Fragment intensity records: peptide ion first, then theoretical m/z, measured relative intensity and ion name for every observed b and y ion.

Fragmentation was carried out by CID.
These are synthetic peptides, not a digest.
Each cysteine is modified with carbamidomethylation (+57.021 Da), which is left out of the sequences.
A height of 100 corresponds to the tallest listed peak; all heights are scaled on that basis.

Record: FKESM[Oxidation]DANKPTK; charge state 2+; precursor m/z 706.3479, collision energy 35
248.160 9 y2
276.171 33 b2
345.213 100 y3
387.211 5 y7^2+
405.213 49 b3
473.308 28 y4
492.245 5 b4
504.245 5 y9^2+
568.766 29 y10^2+
582.771 3 b10^2+
587.351 10 y5
632.814 28 y11^2+
633.295 28 b11^2+
639.281 6 b5
658.388 76 y6
754.308 44 b6
773.415 33 y7
825.345 14 b7
920.451 14 y8
939.388 27 b8
1007.483 73 y9
1067.483 65 b9
1136.525 88 y10
1164.535 2 b10

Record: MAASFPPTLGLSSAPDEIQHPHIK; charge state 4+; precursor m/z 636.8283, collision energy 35
199.132 4 y3^2+
203.085 5 b2
211.127 1 y5^3+
260.197 3 y2
274.122 5 b3
291.508 1 y7^3+
316.187 1 y5^2+
361.154 6 b4
380.217 1 y6^2+
397.256 3 y3
405.216 3 y10^3+
436.759 4 y7^2+
486.916 14 y13^3+
494.309 7 y4
501.280 5 y8^2+
508.222 25 b5
524.611 15 y14^3+
543.618 15 y15^3+
558.793 10 y9^2+
581.313 26 y16^3+
605.275 14 b6
607.320 60 y10^2+
614.995 16 y17^3+
631.367 3 y5
642.838 5 y11^2+
647.346 2 y18^3+
679.697 35 y19^3+
686.354 62 y12^2+
702.328 3 b7
728.720 13 y20^3+
729.870 100 y13^2+
757.730 1 y21^3+
759.426 6 y6
762.372 4 b22^3+
781.409 16 y22^3+
786.412 32 y14^2+
800.067 10 b23^3+
803.376 10 b8
814.923 86 y15^2+
871.465 5 y16^2+
872.510 7 y7
916.460 8 b9
970.515 5 y18^2+
973.481 15 b10
1001.553 3 y8
1019.042 2 y19^2+
1074.525 2 b21^2+
1086.565 3 b11
1092.576 1 y20^2+
1116.580 1 y9
1173.597 1 b12
1331.666 1 b14

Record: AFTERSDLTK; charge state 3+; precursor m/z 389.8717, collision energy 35
147.113 1 y1
181.126 1 y3^2+
219.113 10 b2
238.639 1 y4^2+
248.160 1 y2
282.155 1 y5^2+
303.156 1 b5^2+
320.160 1 b3
346.672 1 b6^2+
360.206 7 y6^2+
361.245 2 y3
404.185 1 b7^2+
424.727 4 y7^2+
449.203 1 b4
460.727 1 b8^2+
475.251 100 y8^2+
511.251 1 b9^2+
548.785 4 y9^2+
563.304 1 y5
605.304 1 b5
692.336 1 b6
719.405 1 y6
848.447 1 y7
920.447 1 b8

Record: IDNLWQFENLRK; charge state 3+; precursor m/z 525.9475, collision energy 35
208.653 1 y3^2+
229.118 9 b2
265.674 1 y4^2+
303.214 1 y2
330.195 1 y5^2+
343.161 5 b3
403.730 2 y6^2+
416.298 1 y3
456.245 4 b4
467.759 6 y7^2+
530.341 1 y4
560.799 24 y8^2+
617.341 9 y9^2+
642.325 1 b5
659.383 1 y5
674.362 100 y10^2+
715.365 1 b11^2+
731.875 85 y11^2+
770.383 1 b6
806.452 2 y6
917.452 1 b7
934.510 1 y7
1046.494 1 b8
1120.590 1 y8
1160.537 1 b9

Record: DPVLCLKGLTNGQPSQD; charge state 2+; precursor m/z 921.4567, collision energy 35
262.103 1 y2
312.155 2 b3
349.135 2 y3
425.239 4 b4
442.239 1 b8^2+
446.188 72 y4
549.305 1 b10^2+
572.783 1 y11^2+
574.247 5 y5
585.270 7 b5
606.326 2 b11^2+
629.325 2 y12^2+
631.268 5 y6
634.837 1 b12^2+
698.354 15 b6
709.341 2 y13^2+
745.311 10 y7
747.393 5 b14^2+
765.883 6 y14^2+
790.909 3 b15^2+
815.417 3 y15^2+
826.449 11 b7
846.359 34 y8
854.938 23 b16^2+
863.943 4 y16^2+
883.471 6 b8
959.443 2 y9
996.555 24 b9
1016.464 15 y10
1097.602 15 b10
1144.559 9 y11
1211.645 16 b11
1257.643 5 y12
1268.667 4 b12
1396.725 100 b13
1417.674 8 y13
1493.778 1 b14
1530.758 2 y14
1580.810 4 b15
1629.827 1 y15
1708.869 1 b16

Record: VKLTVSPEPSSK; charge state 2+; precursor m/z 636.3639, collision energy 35
228.171 16 b2
234.145 1 y2
321.177 1 y3
322.666 1 y6^2+
341.255 12 b3
363.231 1 b7^2+
366.182 1 y7^2+
415.716 1 y8^2+
418.230 37 y4
427.753 1 b8^2+
442.302 12 b4
466.240 1 y9^2+
476.279 1 b9^2+
522.782 1 y10^2+
541.371 36 b5
547.272 2 y5
563.311 1 b11^2+
586.830 23 y11^2+
628.403 19 b6
644.325 21 y6
725.456 1 b7
731.357 84 y7
830.425 37 y8
854.498 28 b8
931.473 62 y9
951.551 1 b9
1038.583 2 b10
1044.557 100 y10
1125.615 4 b11

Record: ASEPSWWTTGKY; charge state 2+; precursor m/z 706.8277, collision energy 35
288.119 5 b3
310.176 4 y2
367.198 12 y3
378.190 1 y6^2+
385.172 1 b4
468.245 19 y4
471.229 1 y7^2+
472.204 2 b5
569.293 38 y5
616.291 3 b11^2+
658.283 22 b6
671.309 5 y11^2+
755.372 40 y6
844.362 18 b7
941.452 12 y7
945.410 10 b8
1028.484 13 y8
1046.458 7 b9
1103.479 3 b10
1125.536 100 y9
1231.574 6 b11
1254.579 5 y10
1341.611 1 y11

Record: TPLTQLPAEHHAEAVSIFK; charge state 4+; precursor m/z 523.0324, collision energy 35
199.108 2 b2
204.136 1 y3^2+
247.652 1 y4^2+
294.181 3 y2
297.186 1 y5^2+
312.192 2 b3
380.205 2 y10^3+
397.226 1 y7^2+
407.265 1 y3
409.216 1 b11^3+
413.239 2 b4
423.219 2 y11^3+
432.745 1 y8^2+
432.895 1 b12^3+
475.909 4 b13^3+
494.297 5 y4
499.588 3 b14^3+
501.274 3 y9^2+
516.944 2 y14^3+
532.611 1 b15^3+
541.298 19 b5
559.630 1 y15^3+
561.621 1 b16^3+
569.804 2 y10^2+
593.313 8 y16^3+
593.366 8 y5
599.316 1 b17^3+
613.320 2 b11^2+
631.007 26 y17^3+
634.325 5 y11^2+
648.838 1 b12^2+
654.382 10 b6
663.358 14 y18^3+
664.403 6 y6
669.844 13 y12^2+
713.360 1 b13^2+
718.370 100 y13^2+
748.878 3 b14^2+
774.912 3 y14^2+
793.445 1 y7
798.412 1 b15^2+
822.472 1 b8
838.941 1 y15^2+
841.928 1 b16^2+
864.483 1 y8
889.465 3 y16^2+
898.471 1 b17^2+
951.515 1 b9
972.005 1 b18^2+
1001.541 1 y9
1088.573 1 b10
1138.600 1 y10
1225.632 1 b11

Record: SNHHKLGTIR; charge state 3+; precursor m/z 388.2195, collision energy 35
170.074 1 b3^2+
175.119 9 y1
195.129 1 y3^2+
202.082 14 b2
223.640 1 y4^2+
238.604 2 b4^2+
280.182 12 y5^2+
288.203 4 y2
302.651 61 b5^2+
339.141 13 b3
344.229 46 y6^2+
359.193 92 b6^2+
387.704 3 b7^2+
389.251 3 y3
412.759 100 y7^2+
438.228 6 b8^2+
446.272 77 y4
476.200 21 b4
481.288 82 y8^2+
494.770 5 b9^2+
538.310 2 y9^2+
559.356 57 y5
604.295 6 b5
687.451 7 y6
824.510 1 y7